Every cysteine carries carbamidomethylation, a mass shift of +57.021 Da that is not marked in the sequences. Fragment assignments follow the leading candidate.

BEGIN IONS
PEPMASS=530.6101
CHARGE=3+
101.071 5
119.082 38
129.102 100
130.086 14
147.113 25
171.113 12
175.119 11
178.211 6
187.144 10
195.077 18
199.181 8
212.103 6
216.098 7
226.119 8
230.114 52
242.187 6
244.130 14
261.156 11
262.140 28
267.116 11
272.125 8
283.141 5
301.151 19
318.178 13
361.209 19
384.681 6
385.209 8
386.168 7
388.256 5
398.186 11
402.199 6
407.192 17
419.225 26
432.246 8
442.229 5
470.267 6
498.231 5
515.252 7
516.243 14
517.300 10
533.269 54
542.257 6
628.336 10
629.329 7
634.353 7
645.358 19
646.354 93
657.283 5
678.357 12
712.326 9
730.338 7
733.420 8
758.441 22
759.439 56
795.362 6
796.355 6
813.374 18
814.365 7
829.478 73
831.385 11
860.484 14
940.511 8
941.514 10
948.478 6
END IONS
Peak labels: none made
Suggested sequence: not identified

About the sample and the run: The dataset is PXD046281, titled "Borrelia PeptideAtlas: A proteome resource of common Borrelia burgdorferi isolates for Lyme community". The sample originates from Borreliella burgdorferi. Recorded for this sample: run type: fraction series; strain: B31-5A4; extract: total proteome, high pH reversed-phase fractionation; fraction: fraction 9.